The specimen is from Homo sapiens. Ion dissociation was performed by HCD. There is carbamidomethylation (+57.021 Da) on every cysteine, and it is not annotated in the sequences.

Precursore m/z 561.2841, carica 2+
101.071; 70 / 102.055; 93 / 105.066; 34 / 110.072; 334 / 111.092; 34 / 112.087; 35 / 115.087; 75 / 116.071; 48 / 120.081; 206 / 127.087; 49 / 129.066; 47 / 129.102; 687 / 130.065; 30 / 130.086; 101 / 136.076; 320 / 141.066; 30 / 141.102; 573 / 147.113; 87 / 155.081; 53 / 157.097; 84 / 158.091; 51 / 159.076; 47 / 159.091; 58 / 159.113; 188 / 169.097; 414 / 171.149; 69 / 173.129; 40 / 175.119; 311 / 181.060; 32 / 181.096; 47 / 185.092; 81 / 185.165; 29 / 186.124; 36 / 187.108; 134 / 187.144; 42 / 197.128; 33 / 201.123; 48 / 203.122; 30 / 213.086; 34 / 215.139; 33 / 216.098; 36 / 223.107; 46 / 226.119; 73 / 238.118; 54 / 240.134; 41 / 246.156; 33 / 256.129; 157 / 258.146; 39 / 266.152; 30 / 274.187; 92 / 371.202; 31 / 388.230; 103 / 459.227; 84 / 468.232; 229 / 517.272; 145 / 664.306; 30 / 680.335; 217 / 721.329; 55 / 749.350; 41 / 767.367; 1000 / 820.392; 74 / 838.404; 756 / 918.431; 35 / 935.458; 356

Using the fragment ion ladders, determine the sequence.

The precursor at m/z 561.2841 with charge 2+ has a neutral mass of 1120.554 Da.

Here is the y series, read from the C-terminus and starting from water plus a proton (19.018):
y1 175.119: +156.101 = R
y2 274.187: +99.068 = V
y3 388.230: +114.043 = N
y4 517.272: +129.042 = E
y5 680.335: +163.063 = Y
y6 767.367: +87.032 = S
y7 838.404: +71.037 = A
y8 935.458: +97.054 = P
Subtract the last y ion from the whole peptide (MH+): 186.10 = possibly S + V (order not shown)

Reading, N- to C-terminus: [186.10]PASYENVR (unresolved stretches are given as masses).

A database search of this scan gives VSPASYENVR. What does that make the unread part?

The gap of 186.10 is VS, calculated 186.100.
The whole peptide comes to 1120.551 Da, against 1120.554 measured.

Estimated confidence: 99%
Assignments:
Imm-E	102.055
Imm-R-NH3	112.087
Imm-Y	136.076
int. AS-H2O	141.066
int. SP-CO	157.097
y1-NH3	158.091
int. AS	159.076
a2	159.113
b2-H2O	169.097
y1	175.119
int. SP	185.092
b2	187.108
int. SPA-H2O	238.118
int. SPA	256.129
b3-H2O	266.152
y2	274.187
y3-NH3	371.202
y3	388.230
y8-H2O++	459.227
y8++	468.232
y4	517.272
y5	680.335
y6-H2O	749.350
y6	767.367
y7-H2O	820.392
y7	838.404
y8-NH3	918.431
y8	935.458